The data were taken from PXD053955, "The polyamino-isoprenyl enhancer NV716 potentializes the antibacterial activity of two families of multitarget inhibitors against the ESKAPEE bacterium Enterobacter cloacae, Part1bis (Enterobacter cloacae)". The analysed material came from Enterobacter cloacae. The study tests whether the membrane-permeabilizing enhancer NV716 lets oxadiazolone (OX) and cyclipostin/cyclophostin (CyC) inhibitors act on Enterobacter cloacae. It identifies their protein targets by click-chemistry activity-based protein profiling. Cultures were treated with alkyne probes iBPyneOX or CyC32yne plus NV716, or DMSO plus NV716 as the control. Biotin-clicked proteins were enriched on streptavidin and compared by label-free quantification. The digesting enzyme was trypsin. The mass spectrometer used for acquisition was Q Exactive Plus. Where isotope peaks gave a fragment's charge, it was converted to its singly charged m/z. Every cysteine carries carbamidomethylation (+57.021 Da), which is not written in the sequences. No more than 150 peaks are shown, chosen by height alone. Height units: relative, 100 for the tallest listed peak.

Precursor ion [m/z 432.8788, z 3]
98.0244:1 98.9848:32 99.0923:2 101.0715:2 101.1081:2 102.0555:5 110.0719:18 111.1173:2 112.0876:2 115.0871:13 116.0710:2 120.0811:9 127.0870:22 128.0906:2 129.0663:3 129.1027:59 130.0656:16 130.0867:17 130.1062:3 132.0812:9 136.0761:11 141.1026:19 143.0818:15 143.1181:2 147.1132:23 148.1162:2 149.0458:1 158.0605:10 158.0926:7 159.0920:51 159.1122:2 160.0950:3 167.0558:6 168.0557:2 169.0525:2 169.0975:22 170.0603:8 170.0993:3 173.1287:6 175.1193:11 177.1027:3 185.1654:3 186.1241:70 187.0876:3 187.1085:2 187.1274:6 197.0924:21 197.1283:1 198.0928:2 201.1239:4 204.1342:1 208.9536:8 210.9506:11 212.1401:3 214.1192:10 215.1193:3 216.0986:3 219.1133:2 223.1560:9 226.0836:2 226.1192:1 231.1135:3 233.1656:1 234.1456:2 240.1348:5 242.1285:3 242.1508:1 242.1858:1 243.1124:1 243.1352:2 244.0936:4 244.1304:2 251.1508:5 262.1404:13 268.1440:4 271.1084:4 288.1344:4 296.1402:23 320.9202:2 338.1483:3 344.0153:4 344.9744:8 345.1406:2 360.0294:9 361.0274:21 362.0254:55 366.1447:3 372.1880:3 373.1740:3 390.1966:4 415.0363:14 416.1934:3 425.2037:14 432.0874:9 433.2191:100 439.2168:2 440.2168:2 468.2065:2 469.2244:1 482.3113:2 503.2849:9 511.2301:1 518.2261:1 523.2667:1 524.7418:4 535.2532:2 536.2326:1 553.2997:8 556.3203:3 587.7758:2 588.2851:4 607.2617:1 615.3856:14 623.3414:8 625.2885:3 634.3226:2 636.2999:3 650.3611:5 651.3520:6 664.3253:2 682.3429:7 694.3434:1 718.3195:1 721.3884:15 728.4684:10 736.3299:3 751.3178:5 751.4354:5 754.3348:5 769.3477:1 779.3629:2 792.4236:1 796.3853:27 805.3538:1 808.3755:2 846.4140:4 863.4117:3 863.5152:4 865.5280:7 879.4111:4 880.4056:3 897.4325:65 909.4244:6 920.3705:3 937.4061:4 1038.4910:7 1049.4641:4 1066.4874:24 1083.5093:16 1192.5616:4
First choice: NVWTNEKYDK (confident, 99%)
Elemental formula: C58H85N15O19
Explained intensity: 37%
Residues whose order the peaks leave open: N1-V2
Ions assigned:
  101.11 immonium K
  102.06 immonium E
  129.10 y1-H2O
  130.09 y1-NH3
  130.11 y1-H2O+i
  136.08 immonium Y
  147.11 y1
  148.12 y1+i
  159.09 immonium W
  160.10 immonium W+i
  186.12 a2
  187.13 a2+i
  197.09 b2-NH3
  214.12 b2
  244.13 y2-H2O
  262.14 y2
  345.14 int(TNE)
  372.19 int(NEK)
  425.20 y3
  440.22 y7-H2O²⁺
  535.25 int(NEKY)
  536.23 int(EKYD)
  553.30 y4
  664.33 y5-H2O
  682.34 y5
  779.36 y6-NH3
  796.39 y6
  897.43 y7
  1066.49 y8-NH3
  1083.51 y8